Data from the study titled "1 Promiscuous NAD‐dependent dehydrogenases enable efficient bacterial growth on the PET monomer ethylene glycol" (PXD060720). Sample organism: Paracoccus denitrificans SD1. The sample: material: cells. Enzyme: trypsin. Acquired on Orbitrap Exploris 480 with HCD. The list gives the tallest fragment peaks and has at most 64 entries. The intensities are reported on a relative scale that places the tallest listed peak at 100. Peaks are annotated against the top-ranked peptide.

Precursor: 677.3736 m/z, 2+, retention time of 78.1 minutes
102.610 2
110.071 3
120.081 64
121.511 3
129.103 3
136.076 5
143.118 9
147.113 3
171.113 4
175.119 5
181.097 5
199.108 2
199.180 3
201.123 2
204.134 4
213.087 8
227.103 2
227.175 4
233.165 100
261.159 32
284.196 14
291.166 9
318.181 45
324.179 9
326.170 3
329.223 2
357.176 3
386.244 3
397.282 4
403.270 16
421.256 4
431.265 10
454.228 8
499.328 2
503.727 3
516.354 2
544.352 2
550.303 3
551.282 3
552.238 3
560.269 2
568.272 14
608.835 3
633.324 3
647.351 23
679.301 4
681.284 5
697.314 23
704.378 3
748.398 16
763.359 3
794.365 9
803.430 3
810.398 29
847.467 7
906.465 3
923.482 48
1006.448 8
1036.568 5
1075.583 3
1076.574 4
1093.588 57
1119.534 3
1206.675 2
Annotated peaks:
147.113 → y1 +K
204.134 → y2 +G
291.166 → y3 +S
454.228 → y4 +Y
568.272 → y5 +N
697.314 → y6 +E
810.398 → y7 +I
923.482 → y8 +L
1036.568 → y9 +I
1093.588 → y10 +G
1206.675 → y11 +I
261.159 → b2 +FI
318.181 → b3 +G
431.265 → b4 +I
544.352 → b5 +L
129.103 → y1-H2O
679.301 → y6-H2O
1075.583 → y10-H2O
233.165 → a2
403.270 → a4
516.354 → a5
143.118 → internal IG-CO
171.113 → internal IG
199.180 → internal IL-CO
227.175 → internal IL
284.196 → internal IGI
357.176 → internal IEN
397.282 → internal IGIL
120.081 → imm. F
136.076 → imm. Y
Rank 1: FIGILIENYSGK (confident)
Mods: none
Molecular formula: C64H100N14O18
Explained intensity: 77%
Backbone bonds with an ion: 11 of 11
Organism: Paracoccus denitrificans